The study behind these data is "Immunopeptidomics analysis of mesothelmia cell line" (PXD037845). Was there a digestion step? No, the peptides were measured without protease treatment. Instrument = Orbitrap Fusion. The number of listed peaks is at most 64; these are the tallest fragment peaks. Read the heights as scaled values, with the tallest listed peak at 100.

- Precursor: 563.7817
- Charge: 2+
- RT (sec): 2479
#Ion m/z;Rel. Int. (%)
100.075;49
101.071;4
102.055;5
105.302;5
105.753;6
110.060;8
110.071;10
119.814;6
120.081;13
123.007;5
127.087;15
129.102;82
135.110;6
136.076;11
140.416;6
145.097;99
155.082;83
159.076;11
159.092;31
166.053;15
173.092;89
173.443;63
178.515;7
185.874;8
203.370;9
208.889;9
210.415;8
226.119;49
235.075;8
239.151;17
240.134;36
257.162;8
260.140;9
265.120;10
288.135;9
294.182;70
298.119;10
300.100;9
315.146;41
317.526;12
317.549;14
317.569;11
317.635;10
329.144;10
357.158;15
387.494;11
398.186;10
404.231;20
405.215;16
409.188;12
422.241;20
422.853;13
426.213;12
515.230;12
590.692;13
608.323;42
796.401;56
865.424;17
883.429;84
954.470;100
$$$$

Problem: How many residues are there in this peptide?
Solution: 10 amino acid residues.

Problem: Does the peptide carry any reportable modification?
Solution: No, none to report.

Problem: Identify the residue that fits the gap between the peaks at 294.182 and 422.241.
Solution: Here the gap is 128.059, a match for glutamine (Q) with its residue mass of 128.059.

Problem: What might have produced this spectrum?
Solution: ATASSTWQKF - 0.99

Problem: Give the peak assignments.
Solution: 954.470 is y8; 145.097 is a2; 173.092 is b2; 883.429 is y7; 155.082 is b2-H2O; 294.182 is y2; 796.401 is y6; 226.119 is b3-H2O; 608.323 is y4; 315.146 is int WQ; 159.092 is W immonium; 422.241 is y3; 404.231 is y3-H2O; 865.424 is y7-H2O; 405.215 is y3-NH3; 120.081 is F immonium; 159.076 is int AS; 260.140 is int TW-CO; 288.135 is int TW; 257.162 is int QK; 101.071 is Q immonium

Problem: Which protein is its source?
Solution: Nuclear receptor-binding factor 2 (NRBF2, Q96F24), residues 237 to 246.